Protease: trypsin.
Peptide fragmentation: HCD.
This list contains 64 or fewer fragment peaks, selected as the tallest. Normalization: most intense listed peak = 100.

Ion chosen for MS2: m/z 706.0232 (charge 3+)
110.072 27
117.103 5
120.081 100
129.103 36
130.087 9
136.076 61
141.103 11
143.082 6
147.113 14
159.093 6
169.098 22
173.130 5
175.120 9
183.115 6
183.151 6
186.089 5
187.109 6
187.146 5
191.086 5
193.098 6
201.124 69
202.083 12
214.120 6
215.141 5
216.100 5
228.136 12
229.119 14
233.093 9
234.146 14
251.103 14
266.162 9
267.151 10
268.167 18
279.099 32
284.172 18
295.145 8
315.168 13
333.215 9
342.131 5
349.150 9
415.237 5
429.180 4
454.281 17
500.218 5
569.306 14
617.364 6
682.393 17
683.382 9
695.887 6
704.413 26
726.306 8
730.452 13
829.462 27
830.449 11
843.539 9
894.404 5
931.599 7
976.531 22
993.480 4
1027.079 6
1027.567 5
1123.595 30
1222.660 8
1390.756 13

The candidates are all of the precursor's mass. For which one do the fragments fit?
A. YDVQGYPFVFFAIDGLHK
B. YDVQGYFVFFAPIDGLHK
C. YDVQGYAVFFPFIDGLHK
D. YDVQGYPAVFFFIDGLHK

YDVQGYPAVFFFIDGLHK, candidate D. Matched b and y ions stand at 9 for A, 9 for B, 11 for C and 16 for D.

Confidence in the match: near certain
Annotated peaks: 147.113 is y1 +K, 284.172 is y2 +H, 454.281 is y4 +GL, 569.306 is y5 +D, 682.393 is y6 +I, 829.462 is y7 +F, 415.237 is y7++, 976.531 is y8 +F, 1123.595 is y9 +F, 1222.660 is y10 +V, 1390.756 is y12 +PA, 695.887 is y12++, 279.099 is b2 +YD, 726.306 is b6, 894.404 is b8 +PA, 993.480 is b9 +V, 129.103 is y1-H2O, 130.087 is y1-NH3, 266.162 is y2-H2O, 251.103 is a2, 141.103 is int(PA-CO), 169.098 is int(PA), 186.089 is int(QG), 201.124 is int(ID-CO), 228.136 is int(VQ), 229.119 is int(ID), 267.151 is int(FF-CO), 268.167 is int(PAV), 295.145 is int(FF), 349.150 is int(QGY), 110.072 is imm H, 120.081 is imm F, 136.076 is imm Y